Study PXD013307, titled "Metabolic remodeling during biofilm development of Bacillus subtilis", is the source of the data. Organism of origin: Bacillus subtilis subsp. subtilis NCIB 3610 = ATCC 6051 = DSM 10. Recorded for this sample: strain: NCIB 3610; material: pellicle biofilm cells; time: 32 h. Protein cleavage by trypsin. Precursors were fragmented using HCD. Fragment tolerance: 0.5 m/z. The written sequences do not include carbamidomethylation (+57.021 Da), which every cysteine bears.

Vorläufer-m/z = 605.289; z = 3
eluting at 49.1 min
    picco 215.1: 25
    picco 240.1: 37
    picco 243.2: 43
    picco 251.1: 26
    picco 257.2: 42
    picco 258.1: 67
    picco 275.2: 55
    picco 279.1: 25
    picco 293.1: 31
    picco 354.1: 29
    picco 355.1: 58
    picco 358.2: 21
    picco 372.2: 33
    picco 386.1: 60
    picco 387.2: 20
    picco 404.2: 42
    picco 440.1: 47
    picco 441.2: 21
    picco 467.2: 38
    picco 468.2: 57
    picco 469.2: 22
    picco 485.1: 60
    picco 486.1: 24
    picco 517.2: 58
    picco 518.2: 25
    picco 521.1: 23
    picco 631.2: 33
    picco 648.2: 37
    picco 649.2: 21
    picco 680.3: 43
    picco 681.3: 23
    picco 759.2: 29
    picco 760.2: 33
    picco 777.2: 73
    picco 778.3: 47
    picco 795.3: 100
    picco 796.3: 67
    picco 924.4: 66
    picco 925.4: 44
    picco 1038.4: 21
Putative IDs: {"QQDIYELEDYLEQK": "99%"}
Chemical formula: C80H120N18O30
Matched intensity: 64%
Bond coverage: 10 of 13
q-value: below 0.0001
Source protein: Kanosamine-6-phosphate phosphatase (ntdB, O07565)
Residues: 40-53
Residues the ladder does not order: Q1-D3, Q13-K14
Peak assignments: b2+ or y2-H2O+ (257.2) | y2+ (275.2) | b3-H2O+ (354.1) | b3-NH3+ (355.1) | b3+ (372.2) | y3+ (404.2) | b4-H2O+ (467.2) | b4-NH3+ (468.2) | b4-NH3+ 13C (469.2) | b4+ (485.1) | b4+ 13C (486.1) | y4+ (517.2) | y4+ 13C (518.2) | b5-NH3+ (631.2) | b5+ (648.2) | y5+ (680.3) | y5+ 13C (681.3) | b6-H2O+ (759.2) | b6+ (777.2) | b6+ 13C (778.3) | y6+ (795.3) | y7+ (924.4) | y7+ 13C (925.4)